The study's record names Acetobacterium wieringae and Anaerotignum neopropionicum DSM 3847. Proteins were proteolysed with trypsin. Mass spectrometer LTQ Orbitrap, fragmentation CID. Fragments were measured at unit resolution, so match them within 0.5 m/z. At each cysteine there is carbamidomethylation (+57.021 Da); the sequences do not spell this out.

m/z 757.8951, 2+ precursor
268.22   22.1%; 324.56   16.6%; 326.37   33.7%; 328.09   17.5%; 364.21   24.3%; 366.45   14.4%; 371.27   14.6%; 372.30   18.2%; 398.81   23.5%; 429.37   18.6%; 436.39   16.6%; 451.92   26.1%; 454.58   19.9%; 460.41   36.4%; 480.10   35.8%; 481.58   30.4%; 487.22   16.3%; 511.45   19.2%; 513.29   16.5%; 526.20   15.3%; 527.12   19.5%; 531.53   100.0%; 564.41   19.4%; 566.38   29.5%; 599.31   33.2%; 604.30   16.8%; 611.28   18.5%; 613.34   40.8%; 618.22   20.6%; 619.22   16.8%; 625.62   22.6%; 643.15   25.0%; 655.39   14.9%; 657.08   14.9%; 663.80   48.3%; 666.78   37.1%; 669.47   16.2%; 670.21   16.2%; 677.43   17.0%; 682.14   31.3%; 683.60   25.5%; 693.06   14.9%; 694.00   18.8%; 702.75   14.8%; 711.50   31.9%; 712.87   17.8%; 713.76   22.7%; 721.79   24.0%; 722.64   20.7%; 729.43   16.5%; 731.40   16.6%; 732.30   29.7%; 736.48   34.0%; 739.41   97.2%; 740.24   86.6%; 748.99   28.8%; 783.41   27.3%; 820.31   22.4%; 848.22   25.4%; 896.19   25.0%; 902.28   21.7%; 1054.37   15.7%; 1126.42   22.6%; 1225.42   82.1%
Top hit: NHFTIGIIDDVTGL, confident
Modified residues: none | Molecular formula: C68H107N17O22 | Mass error: -1.3 ppm | Share of listed intensity explained: 19% | Taxon: Anaerotignum neopropionicum | Specificity: one end was not made by the enzyme | Order not shown by the fragments: N1-I5, I8-D10, G13-L14
Fragment assignments: 1225.42 b11; 663.80 b12^2; 613.34 b5; 732.30 y7; 748.99 precursor-H2O^2; 783.41 b7; 1126.42 b10; 902.28 y9; 670.21 b6; 371.27 a3 or y4-H2O